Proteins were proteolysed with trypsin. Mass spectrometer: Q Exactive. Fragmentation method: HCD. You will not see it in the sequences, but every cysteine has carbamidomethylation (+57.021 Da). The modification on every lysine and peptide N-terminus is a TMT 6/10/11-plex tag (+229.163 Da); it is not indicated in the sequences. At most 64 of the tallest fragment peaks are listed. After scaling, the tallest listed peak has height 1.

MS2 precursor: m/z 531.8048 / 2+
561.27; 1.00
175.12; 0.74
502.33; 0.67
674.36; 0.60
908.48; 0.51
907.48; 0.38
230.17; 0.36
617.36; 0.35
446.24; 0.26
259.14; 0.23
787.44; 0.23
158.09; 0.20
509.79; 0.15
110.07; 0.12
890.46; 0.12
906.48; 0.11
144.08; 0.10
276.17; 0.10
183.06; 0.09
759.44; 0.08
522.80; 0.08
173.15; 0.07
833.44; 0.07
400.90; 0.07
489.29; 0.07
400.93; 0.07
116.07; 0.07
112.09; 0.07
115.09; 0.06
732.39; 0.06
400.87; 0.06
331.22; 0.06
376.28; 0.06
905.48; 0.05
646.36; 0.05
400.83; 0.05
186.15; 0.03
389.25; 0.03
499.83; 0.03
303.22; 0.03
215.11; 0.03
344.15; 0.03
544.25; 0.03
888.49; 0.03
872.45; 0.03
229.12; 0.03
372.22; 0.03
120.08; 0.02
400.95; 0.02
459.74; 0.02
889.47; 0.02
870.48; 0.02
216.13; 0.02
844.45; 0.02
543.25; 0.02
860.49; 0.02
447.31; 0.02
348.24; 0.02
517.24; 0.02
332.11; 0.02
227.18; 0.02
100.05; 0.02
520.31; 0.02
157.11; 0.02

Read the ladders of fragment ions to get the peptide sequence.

The 2+ precursor at m/z 531.8048 corresponds to a neutral mass of 1061.595 Da.

Here is the y series, read from the C-terminus and starting from water plus a proton (19.018):
y1 175.12: +156.10 = R
y2 276.17: +101.05 = T
y3 389.25: +113.08 = L/I
y4 502.33: +113.08 = L/I
y5 617.36: +115.03 = D
y6 732.39: +115.03 = D
MH+ exceeds the last y ion by 330.21, corresponding to T with the terminal +229.16

Starting from a proton (1.007), the b series reads from the N-terminus:
b1 331.22: +330.21 = T with the terminal +229.16
b2 446.24: +115.02 = D
b3 561.27: +115.03 = D
b4 674.36: +113.09 = L/I
b5 787.44: +113.08 = L/I
b6 888.49: +101.05 = T
Last b ion to whole peptide (MH+, less water): 156.10 = R

Spectrum assigned to TDDLITR (calc. 1061.592 Da). Telling L from I takes more than these masses.

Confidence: 99%
Matched peaks: immonium R-NH3 at 112.09 | y1-H2O at 157.11 | y1-NH3 at 158.09 | y1 at 175.12 | int LI at 227.18 | int DL at 229.12 | cleaved tag at 230.17 | y2-NH3 at 259.14 | y2 at 276.17 | a1 at 303.22 | b1 at 331.22 | int DDL at 344.15 | y3-NH3 at 372.22 | y3 at 389.25 | b2 at 446.24 | y4 at 502.33 | p-H2O++ at 522.80 | b3 at 561.27 | y5 at 617.36 | a4 at 646.36 | b4 at 674.36 | y6 at 732.39 | a5 at 759.44 | b5 at 787.44 | a6 at 860.49 | b6-H2O at 870.48 | b6 at 888.49